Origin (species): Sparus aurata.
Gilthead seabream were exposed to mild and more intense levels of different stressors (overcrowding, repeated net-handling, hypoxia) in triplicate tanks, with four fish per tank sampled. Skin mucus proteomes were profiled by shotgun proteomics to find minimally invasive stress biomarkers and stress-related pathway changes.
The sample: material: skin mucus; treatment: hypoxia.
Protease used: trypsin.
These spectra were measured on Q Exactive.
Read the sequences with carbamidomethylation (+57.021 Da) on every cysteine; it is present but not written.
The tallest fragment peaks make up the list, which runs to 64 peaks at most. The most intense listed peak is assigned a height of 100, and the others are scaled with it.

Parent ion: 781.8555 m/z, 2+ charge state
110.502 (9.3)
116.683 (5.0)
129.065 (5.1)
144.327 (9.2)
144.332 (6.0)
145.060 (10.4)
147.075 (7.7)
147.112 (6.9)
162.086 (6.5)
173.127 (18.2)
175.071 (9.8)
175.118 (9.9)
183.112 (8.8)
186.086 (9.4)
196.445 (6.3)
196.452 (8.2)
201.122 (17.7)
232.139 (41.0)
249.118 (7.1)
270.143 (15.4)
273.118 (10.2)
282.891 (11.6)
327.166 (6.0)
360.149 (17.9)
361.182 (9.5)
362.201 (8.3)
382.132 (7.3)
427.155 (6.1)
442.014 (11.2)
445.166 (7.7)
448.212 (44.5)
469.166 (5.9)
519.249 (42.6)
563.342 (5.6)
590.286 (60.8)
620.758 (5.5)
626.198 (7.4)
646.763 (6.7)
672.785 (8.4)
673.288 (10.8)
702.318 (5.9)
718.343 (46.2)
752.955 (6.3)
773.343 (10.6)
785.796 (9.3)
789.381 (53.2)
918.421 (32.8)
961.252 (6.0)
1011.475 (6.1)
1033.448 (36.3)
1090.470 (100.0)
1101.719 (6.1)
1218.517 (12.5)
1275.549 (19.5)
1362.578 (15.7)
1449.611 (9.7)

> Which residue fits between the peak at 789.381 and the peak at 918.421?
A gap of 129.040 fits glutamate (E), residue mass 129.043.

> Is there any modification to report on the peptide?
No, none.

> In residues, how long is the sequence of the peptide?
16 amino acid residues.

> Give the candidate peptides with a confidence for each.
ISSGQGDEAQAASEGR
P(correct): 0.99

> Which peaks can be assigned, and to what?
internal SG (145.060), internal SS-CO (147.075), a2 (173.127), internal SS (175.071), y1 (175.118), b2-H2O (183.112), internal GQ (186.086), b2 (201.122), y2 (232.139), b3-H2O (270.143), internal SGQ (273.118), b4-H2O (327.166), internal SSGQ (360.149), y3 (361.182), y4 (448.212), y5 (519.249), y6 (590.286), y14-H2O^2 (672.785), y14-H2O^2+i (673.288), y7 (718.343), precursor-NH3^2 (773.343), y8 (789.381), y9 (918.421), y10 (1033.448), y11 (1090.470), y12 (1218.517), y13 (1275.549), y14 (1362.578), y15 (1449.611)

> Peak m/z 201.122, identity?
It is b2 at m/z 201.122: the first 2 residues (IS), charge 1+.